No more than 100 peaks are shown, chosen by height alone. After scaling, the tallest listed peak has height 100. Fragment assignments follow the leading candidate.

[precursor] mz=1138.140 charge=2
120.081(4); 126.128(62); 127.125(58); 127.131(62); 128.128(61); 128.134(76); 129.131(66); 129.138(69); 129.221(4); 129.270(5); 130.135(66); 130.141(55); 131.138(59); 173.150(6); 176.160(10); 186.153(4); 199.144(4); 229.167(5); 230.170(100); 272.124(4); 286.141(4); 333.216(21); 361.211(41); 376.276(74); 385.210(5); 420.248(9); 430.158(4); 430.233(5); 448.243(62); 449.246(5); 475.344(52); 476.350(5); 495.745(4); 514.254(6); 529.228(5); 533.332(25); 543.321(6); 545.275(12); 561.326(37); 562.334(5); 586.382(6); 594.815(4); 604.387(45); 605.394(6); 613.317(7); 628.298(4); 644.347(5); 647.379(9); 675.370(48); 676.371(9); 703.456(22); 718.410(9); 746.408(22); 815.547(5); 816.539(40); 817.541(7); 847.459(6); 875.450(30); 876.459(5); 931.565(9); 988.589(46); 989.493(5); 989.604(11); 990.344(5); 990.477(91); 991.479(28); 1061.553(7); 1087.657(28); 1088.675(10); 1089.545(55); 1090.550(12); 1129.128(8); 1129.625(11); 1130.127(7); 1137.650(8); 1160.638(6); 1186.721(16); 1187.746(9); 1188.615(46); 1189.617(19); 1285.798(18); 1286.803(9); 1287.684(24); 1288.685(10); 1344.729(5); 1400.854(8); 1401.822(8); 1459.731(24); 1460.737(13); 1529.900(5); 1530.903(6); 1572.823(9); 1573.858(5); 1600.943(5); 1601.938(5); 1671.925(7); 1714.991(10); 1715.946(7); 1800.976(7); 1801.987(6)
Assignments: 376.276 is y_1, 475.344 is y_2, 604.387 is y_3, 703.456 is y_4, 816.539 is y_5, 931.565 is y_6, 988.589 is y_7, 1087.657 is y_8, 1186.721 is y_9, 1285.798 is y_10, 361.211 is b_1, 448.243 is b_2, 561.326 is b_3, 675.370 is b_4, 746.408 is b_5, 875.450 is b_6, 990.477 is b_7, 1089.545 is b_8, 1188.615 is b_9, 1287.684 is b_10, 1459.731 is b_12, 1572.823 is b_13, 586.382 is y_3-H2O, 430.233 is b_2-H2O, 543.321 is b_3-H2O, 333.216 is a_1, 420.248 is a_2, 533.332 is a_3, 647.379 is a_4, 718.410 is a_5, 847.459 is a_6, 1061.553 is a_8, 1129.128 is precursor-H2O^2, 199.144 is int VV, 272.124 is int VGD, 286.141 is int GDL, 385.210 is int VGDL, 430.158 is int NAED, 230.170 is whole tag, 126.128 is reporter, 127.125 is reporter, 127.131 is reporter, 128.128 is reporter, 128.134 is reporter, 129.131 is reporter, 129.138 is reporter, 130.135 is reporter, 130.141 is reporter, 131.138 is reporter, 449.246 is b_2 13C, 476.350 is y_2 13C, 562.334 is b_3 13C, 605.394 is y_3 13C, 676.371 is b_4 13C, 817.541 is y_5 13C, 876.459 is b_6 13C, 991.479 is b_7 13C, 1090.550 is b_8 13C, 1129.625 is precursor-H2O^2 13C, 1130.127 is precursor-H2O^2 13C2, 1189.617 is b_9 13C, 1286.803 is y_10 13C, 1288.685 is b_10 13C, 1460.737 is b_12 13C
ID: (tmt)-MSINAEDVVVGDLVEVK(tmt)
Reliability: 0.99
Mods: a TMT 6/10/11-plex tag on the N-terminus and a TMT 6/10/11-plex tag on K17 | Calculated mass: 2274.2547 Da | Protein: Sodium/potassium-transporting ATPase subunit alpha-1 (Atp1a1, P06685) | Organism: Rattus norvegicus | Residues whose order the peaks leave open: none

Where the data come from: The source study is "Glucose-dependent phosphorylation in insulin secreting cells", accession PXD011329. Origin (species): Rattus norvegicus. Recorded for this sample: strain: INS-1E; material: cell lysate; medium: Krebs-Ringer bicarbonate HEPES buffer; extract: TiO2 phosphopeptide-enriched; multiplexed conditions: high glucose 16.7 mM and low glucose 2.5 mM at 5, 30 and 60 min. The proteins had been digested by trypsin. The spectra were recorded on LTQ Orbitrap Elite.